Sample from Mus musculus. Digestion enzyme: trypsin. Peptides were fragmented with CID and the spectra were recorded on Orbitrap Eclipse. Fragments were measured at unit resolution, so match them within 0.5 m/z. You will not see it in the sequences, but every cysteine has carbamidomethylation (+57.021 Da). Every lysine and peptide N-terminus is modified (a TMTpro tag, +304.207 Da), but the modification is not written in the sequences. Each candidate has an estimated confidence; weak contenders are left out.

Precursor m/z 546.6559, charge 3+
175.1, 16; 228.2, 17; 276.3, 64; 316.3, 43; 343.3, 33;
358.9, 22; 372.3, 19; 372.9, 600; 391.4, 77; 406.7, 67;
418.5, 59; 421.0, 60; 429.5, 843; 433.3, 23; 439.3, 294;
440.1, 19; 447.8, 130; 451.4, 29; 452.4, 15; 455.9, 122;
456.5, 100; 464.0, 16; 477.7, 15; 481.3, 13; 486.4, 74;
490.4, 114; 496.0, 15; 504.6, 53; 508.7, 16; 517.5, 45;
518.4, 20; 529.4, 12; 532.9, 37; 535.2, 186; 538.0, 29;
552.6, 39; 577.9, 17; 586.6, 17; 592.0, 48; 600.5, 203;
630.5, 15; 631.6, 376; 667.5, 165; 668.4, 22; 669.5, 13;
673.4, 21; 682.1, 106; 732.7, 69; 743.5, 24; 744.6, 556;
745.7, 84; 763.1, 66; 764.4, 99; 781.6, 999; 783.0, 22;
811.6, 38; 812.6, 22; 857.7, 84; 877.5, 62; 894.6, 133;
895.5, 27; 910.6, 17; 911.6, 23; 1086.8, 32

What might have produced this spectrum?
IVNLLNDLYTR (confidence 99%)

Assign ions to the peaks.
y2 (276.3), b4^2+ (372.9), y6^2+ (391.4), b1 (418.5), b5^2+ (429.5), y3 (439.3), y3 M+1 (440.1), y7^2+ (447.8), b6^2+ (486.4), y8^2+ (504.6), b2 (517.5), b2 M+1 (518.4), b7-H2O^2+ (535.2), b8^2+ (600.5), b3 (631.6), y5 (667.5), y5 M+1 (668.4), b9^2+ (682.1), b10^2+ (732.7), b4 (744.6), b4 M+1 (745.7), y6-NH3 (764.4), y6 (781.6), b5 (857.7), y7-NH3 (877.5), y7 (894.6), y7 M+1 (895.5), b7 (1086.8)

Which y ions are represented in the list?
y2, y3, y5, y6, y7 and y8.

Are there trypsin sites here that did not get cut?
No.

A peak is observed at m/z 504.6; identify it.
The m/z 504.6 peak is y8^2+, meaning the last 8 residues (LLNDLYTR), charge 2+.